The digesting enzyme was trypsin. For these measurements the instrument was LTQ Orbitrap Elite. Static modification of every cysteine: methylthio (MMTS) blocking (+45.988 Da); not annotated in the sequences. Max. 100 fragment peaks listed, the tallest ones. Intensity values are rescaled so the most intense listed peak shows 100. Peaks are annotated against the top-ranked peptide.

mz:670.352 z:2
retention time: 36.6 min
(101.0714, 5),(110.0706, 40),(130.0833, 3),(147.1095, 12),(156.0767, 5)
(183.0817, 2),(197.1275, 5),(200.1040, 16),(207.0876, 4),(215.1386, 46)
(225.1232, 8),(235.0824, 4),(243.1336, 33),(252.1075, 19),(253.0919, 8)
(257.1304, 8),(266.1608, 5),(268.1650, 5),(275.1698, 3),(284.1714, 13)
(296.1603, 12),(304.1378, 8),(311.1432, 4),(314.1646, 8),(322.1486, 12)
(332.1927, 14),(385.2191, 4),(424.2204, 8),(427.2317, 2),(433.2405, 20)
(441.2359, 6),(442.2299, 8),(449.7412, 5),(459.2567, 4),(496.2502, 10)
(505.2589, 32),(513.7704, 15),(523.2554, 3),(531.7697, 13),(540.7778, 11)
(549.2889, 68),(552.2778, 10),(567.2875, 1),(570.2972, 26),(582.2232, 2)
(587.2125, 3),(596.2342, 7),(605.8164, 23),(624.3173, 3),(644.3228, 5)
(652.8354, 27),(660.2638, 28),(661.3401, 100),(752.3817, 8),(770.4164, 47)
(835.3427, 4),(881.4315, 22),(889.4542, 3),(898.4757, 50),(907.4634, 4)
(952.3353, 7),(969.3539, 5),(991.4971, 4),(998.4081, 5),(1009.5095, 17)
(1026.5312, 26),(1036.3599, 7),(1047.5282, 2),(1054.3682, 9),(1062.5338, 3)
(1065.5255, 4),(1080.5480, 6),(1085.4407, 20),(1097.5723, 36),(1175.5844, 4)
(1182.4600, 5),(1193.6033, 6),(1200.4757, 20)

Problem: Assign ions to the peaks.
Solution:
  101.0714 Imm-Q
  110.0706 Imm-H
  200.1040 internal AQ
  215.1386 a(2)
  225.1232 b(2)-H2O
  243.1336 b(2)
  275.1698 y(2)
  296.1603 b(3)-H2O
  332.1927 y(3)
  424.2204 b(4)-H2O
  427.2317 internal AQQV
  433.2405 y(4)
  442.2299 b(4)
  449.7412 y(8)(2+)
  496.2502 b(9)-NH3(2+)
  505.2589 y(9)-NH3(2+)
  513.7704 y(9)(2+)
  540.7778 y(10)-NH3(2+)
  549.2889 y(10)(2+)
  552.2778 b(5)-H2O
  661.3401 p-H2O(2+)
  889.4542 b(8)-H2O
  898.4757 y(8)
  907.4634 b(8)
  1009.5095 y(9)-NH3
  1026.5312 y(9)
  1047.5282 b(10)-H2O
  1065.5255 b(10)
  1080.5480 y(10)-NH3
  1097.5723 y(10)
  1175.5844 b(11)-H2O

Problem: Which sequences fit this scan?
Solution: ELAQQVTHTGQK
Chance of being right: 0.99
Looks chimeric with: HNSYTCEATHK, charge 2, m/z 668.77; its peaks: b(2) 252.1075, y(2) 284.1714, y(3) 385.2191, y(7) 835.3427, b(8) 952.3353, y(8) 998.4081, y(9) 1085.4407